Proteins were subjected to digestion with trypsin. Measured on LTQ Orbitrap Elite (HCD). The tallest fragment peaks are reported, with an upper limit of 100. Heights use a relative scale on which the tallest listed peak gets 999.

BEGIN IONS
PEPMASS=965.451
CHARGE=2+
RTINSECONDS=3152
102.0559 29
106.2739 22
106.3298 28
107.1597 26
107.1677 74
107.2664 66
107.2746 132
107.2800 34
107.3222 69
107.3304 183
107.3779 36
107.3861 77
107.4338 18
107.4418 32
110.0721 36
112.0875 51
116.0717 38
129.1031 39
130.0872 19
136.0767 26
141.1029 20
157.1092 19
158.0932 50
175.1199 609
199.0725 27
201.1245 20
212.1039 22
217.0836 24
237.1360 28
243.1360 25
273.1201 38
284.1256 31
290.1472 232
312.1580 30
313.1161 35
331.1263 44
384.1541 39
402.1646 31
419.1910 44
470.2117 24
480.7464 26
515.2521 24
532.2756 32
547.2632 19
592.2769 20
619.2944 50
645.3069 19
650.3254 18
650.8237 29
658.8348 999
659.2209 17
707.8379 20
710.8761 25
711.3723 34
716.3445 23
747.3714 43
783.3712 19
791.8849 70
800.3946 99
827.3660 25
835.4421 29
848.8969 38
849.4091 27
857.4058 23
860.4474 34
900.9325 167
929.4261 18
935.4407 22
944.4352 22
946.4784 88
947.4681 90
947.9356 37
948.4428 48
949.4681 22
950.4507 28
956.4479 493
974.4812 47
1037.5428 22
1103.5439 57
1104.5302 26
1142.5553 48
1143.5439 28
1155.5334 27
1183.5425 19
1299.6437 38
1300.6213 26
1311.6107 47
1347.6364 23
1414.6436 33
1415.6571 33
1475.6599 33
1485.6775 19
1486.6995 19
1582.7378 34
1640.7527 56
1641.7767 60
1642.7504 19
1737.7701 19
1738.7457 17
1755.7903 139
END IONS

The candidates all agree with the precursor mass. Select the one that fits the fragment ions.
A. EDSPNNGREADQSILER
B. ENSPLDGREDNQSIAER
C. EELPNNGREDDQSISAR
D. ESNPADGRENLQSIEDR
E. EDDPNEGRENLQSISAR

Chosen: D (ESNPADGRENLQSIEDR).

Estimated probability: 99%
Peak identities:
y11 2+ 658.8348
y1 175.1199
prec-H2O 2+ 956.4479
y2 290.1472
y16 2+ 900.9325
b16 1755.7903
y14 2+ 800.3946
y14-NH3 2+ 791.8849
y9 1103.5439
b15 1640.7527
immonium R-NH3 112.0875
y1-NH3 158.0932
b12 1311.6107
y8 974.4812
y3 419.1910
b3 331.1263
y6 747.3714
y15-NH3 2+ 848.8969
y2-NH3 273.1201
y11-NH3 1299.6437
b3-H2O 313.1161
y7 860.4474
y14-NH3 1582.7378
y12-NH3 13C 1415.6571
y12-NH3 1414.6436
y4 532.2756
y3-NH3 402.1646
internal PAD 284.1256
a1 102.0559
b2-H2O 199.0725
internal IE 243.1360
b8 827.3660
b2 217.0836
y4-NH3 515.2521
y15 2+ 857.4058
y12 2+ 716.3445
internal NP 212.1039
b11 2+ 592.2769
internal SI 201.1245
y12-NH3 2+ 707.8379
b11 1183.5425
b16-H2O 1737.7701
y1-H2O 157.1092
y13-NH3 1485.6775
y11-NH3 2+ 650.3254
b16-NH3 1738.7457